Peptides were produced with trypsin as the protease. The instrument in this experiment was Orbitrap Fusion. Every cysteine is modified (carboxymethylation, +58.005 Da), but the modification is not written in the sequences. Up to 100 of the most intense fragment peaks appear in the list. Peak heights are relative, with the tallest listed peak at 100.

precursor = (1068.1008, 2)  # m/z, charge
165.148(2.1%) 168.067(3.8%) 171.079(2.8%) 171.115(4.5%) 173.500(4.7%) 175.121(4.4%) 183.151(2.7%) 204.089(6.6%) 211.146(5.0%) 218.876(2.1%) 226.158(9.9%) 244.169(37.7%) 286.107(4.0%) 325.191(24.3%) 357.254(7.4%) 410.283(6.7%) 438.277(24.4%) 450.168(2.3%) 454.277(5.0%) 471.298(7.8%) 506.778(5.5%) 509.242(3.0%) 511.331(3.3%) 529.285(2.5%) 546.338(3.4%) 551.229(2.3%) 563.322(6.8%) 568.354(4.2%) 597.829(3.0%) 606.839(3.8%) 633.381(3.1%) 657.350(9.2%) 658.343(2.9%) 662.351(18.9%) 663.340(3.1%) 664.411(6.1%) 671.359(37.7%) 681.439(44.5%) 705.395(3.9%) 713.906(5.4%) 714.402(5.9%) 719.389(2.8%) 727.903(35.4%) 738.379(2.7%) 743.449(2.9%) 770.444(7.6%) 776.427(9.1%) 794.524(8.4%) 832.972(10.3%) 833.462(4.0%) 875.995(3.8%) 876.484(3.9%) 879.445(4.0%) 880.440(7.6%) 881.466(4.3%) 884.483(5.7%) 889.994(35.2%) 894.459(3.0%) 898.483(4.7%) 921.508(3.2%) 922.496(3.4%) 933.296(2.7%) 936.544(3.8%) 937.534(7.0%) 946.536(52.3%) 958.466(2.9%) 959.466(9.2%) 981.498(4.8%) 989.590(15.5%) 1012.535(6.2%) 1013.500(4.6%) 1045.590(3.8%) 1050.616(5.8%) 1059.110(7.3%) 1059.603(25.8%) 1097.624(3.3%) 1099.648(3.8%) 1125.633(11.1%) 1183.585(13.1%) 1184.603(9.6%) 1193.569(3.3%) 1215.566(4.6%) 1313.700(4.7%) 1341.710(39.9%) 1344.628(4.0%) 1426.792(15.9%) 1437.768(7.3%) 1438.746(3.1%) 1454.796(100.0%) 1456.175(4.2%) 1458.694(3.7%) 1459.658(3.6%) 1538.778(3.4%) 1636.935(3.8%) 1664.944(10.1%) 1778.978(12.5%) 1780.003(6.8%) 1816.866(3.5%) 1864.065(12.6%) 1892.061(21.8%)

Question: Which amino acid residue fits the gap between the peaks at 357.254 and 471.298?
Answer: The spacing of 114.044 matches asparagine (N), whose residue mass is 114.043.

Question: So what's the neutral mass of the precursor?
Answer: It comes to 2134.187 Da, via (m/z − 1.00728) × 2.

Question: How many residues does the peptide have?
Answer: Length: 18 residues.

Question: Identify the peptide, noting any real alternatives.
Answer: {"RLYLSHNQLSEIPLNLPK": "very high, 99%"}

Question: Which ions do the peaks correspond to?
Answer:
- 244.169: y2+
- 357.254: y3+
- 471.298: y4+
- 681.439: y6+
- 794.524: y7+
- 633.381: b5+
- 770.444: b6+
- 884.483: b7+
- 1125.633: b9+
- 563.322: b9++
- 606.839: b10++
- 1341.710: b11+
- 671.359: b11++
- 1454.796: b12+
- 727.903: b12++
- 776.427: b13++
- 1664.944: b14+
- 832.972: b14++
- 1778.978: b15+
- 889.994: b15++
- 1892.061: b16+
- 946.536: b16++
- 226.158: y2-H2O+
- 454.277: y4-NH3+
- 664.411: y6-NH3+
- 597.829: b10-H2O++
- 662.351: b11-H2O++
- 1437.768: b12-NH3+
- 719.389: b12-NH3++
- 937.534: b16-H2O++
- 1426.792: a12+
- 1636.935: a14+
- 1864.065: a16+
- 1059.110: precursor-H2O++
- 1059.603: precursor-NH3++
- 183.151: internal IP-CO
- 211.146: internal IP
- 325.191: internal PLN
- 438.277: internal IPLN

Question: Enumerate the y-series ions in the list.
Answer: y2, y3, y4, y6 and y7.

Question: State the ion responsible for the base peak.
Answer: Peak m/z 1454.796 -> b12+: the first 12 residues (RLYLSHNQLSEI), charge 1+.

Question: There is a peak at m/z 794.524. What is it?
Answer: The ion y7+ accounts for m/z 794.524: the last 7 residues (IPLNLPK), charge 1+.

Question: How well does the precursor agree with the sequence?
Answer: The mass error is -1.3 ppm, as the calculated m/z is 1068.1022.